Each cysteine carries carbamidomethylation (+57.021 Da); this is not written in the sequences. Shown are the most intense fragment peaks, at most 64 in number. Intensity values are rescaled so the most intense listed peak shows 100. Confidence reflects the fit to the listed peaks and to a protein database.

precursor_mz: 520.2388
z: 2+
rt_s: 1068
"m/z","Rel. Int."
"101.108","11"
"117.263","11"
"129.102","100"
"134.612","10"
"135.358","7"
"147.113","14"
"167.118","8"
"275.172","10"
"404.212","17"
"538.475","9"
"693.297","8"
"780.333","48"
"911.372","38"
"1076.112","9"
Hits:
1. KMSSSDEGAK - near certain, 99%
Mods: none | Chemical formula: C40H70N12O18S | Error: -2.0 ppm | Share of listed intensity explained: 82% | Bond coverage: 6 of 9
What each peak is:
a1+ 101.108
y1-H2O+ 129.102
y1+ 147.113
y3+ 275.172
y4+ 404.212
y7+ 693.297
y8+ 780.333
y9+ 911.372

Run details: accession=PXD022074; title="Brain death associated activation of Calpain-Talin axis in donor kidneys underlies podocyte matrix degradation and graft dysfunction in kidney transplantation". The sample comes from Homo sapiens. Proteolysis: trypsin. Run on Q Exactive HF.